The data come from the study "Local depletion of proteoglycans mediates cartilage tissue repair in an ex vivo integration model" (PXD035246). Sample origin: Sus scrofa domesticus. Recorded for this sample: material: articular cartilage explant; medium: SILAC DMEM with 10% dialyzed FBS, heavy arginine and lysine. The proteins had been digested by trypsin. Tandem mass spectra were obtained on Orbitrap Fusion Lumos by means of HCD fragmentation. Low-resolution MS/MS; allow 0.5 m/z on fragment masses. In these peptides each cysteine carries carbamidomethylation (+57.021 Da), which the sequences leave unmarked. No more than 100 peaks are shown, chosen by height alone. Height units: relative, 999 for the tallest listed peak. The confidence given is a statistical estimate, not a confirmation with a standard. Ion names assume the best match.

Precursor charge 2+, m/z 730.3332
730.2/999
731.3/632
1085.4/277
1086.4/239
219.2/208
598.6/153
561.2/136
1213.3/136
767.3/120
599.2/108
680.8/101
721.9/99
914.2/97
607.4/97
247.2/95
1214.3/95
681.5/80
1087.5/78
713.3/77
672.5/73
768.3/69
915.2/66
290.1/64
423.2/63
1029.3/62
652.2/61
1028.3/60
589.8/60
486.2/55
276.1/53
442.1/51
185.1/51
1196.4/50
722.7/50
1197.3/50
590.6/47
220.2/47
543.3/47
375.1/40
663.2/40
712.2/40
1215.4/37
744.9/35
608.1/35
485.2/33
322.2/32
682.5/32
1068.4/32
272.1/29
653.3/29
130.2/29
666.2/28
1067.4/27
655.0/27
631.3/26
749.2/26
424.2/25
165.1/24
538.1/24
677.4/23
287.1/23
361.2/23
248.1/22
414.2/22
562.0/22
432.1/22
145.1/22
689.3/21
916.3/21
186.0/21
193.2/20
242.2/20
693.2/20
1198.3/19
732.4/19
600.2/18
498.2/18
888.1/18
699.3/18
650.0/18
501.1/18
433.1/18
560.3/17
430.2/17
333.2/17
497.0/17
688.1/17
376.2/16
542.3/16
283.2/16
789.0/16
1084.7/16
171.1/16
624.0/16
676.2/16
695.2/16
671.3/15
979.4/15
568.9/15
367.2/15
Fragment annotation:
  185.1 y1 +R[Label:13C(6)15N(4)]
  322.2 y2 +H
  423.2 y3 +T
  538.1 y4 +D
  652.2 y5 +N
  767.3 y6 +D
  914.2 y7 +F
  1028.3 y8 +N
  1085.4 y9 +G
  543.3 y9^2
  1213.3 y10 +Q
  607.4 y10^2
  680.8 y11^2 +F
  247.2 b2 +VF
  375.1 b3 +Q
  432.1 b4 +G
  693.2 b6 +NF
  749.2 y6-18
  1067.4 y9-18
  1068.4 y9-17
  1196.4 y10-17
  414.2 b4-18
  676.2 b6-17
  219.2 a2
  424.2 y3 iso1
  653.3 y5 iso1
  768.3 y6 iso1
  915.2 y7 iso1
  1086.4 y9 iso1
  1214.3 y10 iso1
Proposed peptide: VFQGNFDNDTHR[Label:13C(6)15N(4)] (prob. 99%)
Modifications: a heavy SILAC label on R12; Formula: C56[13C]6H88N16[15N]4O21; Theoretical neutral mass: 1458.6516 Da; Error: +0.2 ppm; Share of listed intensity explained: 36%; Bonds covered: 11 of 11; Precursor neutral mass: 1458.652 Da; Order not fixed by the main ion series: none